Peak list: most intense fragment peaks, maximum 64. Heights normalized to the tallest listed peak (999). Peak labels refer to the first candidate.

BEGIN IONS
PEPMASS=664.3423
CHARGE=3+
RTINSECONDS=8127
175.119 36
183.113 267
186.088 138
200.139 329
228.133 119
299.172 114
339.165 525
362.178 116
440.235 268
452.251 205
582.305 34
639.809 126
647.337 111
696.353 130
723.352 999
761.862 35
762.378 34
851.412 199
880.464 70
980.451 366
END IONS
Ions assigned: y1 +R at 175.119, y3 +HQ at 440.235, y6 +PAD at 723.352, y6 2+ at 362.178, y7 +Q at 851.412, y8 +E at 980.451, y11 2+ +GQI at 639.809, y12 2+ +L at 696.353, y13 2+ +M at 761.862, b2 +QV at 228.133, b3-NH3 at 339.165, b4-NH3 at 452.251, b5-H2O at 582.305, b8-H2O at 880.464, a2 at 200.139, int GQ at 186.088, int LGQ at 299.172
Proposed sequence: QVQLMLGQIEQPADHQR - 99%
Molecular formula: C84H139N27O27S
Monoisotopic mass: 1990.0054 Da
Share of listed intensity explained: 90%
Backbone bonds with an ion: 9 of 16
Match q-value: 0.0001
Protein: Methyl-accepting chemotaxis protein McpQ (mcpQ, Q88D09)
Residues: 92-108
Observed mass: 1990.005 Da
Order not shown by the fragments: Q1-V2, Q3-L4, G7-I9, P12-D14, H15-Q16

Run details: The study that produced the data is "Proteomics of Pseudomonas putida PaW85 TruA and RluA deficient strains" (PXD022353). Sample species: Pseudomonas putida KT2440. The sample: strain: PaW85 (KT2440 isogenic); material: whole cells; genotype: truA deletion; medium: M9 glucose + casamino acids; time: mid-log phase. Enzyme used for proteolysis: trypsin. Acquisition was done on LTQ Orbitrap XL.